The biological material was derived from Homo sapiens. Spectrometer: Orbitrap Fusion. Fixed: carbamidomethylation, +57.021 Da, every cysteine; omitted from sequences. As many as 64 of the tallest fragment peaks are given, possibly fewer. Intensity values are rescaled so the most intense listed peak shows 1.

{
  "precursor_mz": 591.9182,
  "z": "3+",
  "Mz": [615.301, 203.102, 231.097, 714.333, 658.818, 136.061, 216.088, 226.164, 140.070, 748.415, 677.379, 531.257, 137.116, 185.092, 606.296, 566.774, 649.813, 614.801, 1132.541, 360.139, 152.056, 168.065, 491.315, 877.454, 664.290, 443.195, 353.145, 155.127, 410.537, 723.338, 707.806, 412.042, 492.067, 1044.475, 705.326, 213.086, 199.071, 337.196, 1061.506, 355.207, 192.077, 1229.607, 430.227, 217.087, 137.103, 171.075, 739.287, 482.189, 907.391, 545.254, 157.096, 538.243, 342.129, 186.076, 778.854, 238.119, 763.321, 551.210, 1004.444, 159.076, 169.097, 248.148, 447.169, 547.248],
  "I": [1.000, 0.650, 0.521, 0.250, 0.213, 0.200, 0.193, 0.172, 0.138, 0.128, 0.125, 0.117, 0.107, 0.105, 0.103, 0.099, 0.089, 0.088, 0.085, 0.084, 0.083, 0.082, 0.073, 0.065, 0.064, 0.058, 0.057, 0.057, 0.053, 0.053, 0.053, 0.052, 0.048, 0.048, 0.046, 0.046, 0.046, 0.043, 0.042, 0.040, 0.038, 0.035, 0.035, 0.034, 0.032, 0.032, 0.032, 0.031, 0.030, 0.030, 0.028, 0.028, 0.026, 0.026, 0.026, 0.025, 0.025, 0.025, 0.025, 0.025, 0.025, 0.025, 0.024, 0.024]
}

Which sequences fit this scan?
{"TEESPAS(ph)DEAGEK(+8)EAK(+8)": "99%"}

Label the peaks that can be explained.
  137.116 y1-H2O
  155.127 y1
  157.096 internal SP-CO
  169.097 internal PA
  185.092 internal SP
  203.102 a2
  213.086 b2-H2O
  226.164 y2
  231.097 b2
  337.196 y3-H2O
  342.129 b3-H2O
  355.207 y3
  360.139 b3
  430.227 y8-H2O^2+
  447.169 b4
  491.315 y4
  531.257 y10-H3PO4^2+
  566.774 y11-H3PO4^2+
  615.301 y12-H3PO4^2+
  658.818 y13-H3PO4^2+
  664.290 y12^2+
  677.379 y6
  707.806 y13^2+
  723.338 y14-H3PO4^2+
  748.415 y7
  763.321 y14-H2O^2+
  877.454 y8
  1061.506 y10-H3PO4
  1132.541 y11-H3PO4